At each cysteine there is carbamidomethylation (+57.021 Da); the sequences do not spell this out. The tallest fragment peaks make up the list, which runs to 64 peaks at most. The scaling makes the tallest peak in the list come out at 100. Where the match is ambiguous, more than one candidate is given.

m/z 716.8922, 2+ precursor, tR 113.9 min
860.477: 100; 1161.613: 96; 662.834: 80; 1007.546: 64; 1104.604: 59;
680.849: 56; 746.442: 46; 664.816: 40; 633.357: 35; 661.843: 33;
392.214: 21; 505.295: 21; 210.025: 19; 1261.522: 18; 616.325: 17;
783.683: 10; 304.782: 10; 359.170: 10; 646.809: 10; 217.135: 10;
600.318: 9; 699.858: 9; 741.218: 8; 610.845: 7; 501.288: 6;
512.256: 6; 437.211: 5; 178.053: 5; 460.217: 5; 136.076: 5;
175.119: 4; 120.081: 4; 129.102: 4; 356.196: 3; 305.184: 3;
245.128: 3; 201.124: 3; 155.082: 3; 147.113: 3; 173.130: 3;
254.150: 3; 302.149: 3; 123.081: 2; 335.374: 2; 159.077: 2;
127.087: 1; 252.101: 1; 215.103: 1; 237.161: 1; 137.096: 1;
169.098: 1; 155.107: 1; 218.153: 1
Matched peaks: 147.113 (y1) | 218.153 (y2) | 305.184 (y3) | 392.214 (y4) | 505.295 (y5) | 633.357 (y6) | 746.442 (y7) | 860.477 (y8) | 1007.546 (y9) | 1104.604 (y10) | 1161.613 (y11) | 159.077 (b2) | 129.102 (y1-H2O) | 201.124 (y2-NH3) | 616.325 (y6-NH3) | 254.150 (b3-H2O) | 127.087 (internal GP-CO) | 155.082 (internal GP) | 217.135 (internal PF-CO) | 245.128 (internal PF) | 302.149 (internal GPF) | 356.196 (internal NIQ) | 359.170 (internal PFN) | 600.318 (internal PFNIQ) | 120.081 (immonium F)
Rank 1: ASLGPFNIQISSAK, 99%
Mods: none; Formula: C64H105N17O20; Theoretical neutral mass: 1431.7722 Da; Cleavages seen: 12 of 13; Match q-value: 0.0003; Neutral mass: 1431.770 Da; Order not shown by the fragments: A1-S2

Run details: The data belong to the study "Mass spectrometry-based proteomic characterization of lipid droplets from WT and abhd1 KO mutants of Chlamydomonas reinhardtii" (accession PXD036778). Origin (species): Chlamydomonas reinhardtii. Recorded for this sample: material: isolated lipid droplets; treatment: nitrogen starvation; genotype: abhd1-2 knockout. Digestion was done with trypsin. What were the spectra measured on? Q Exactive HF.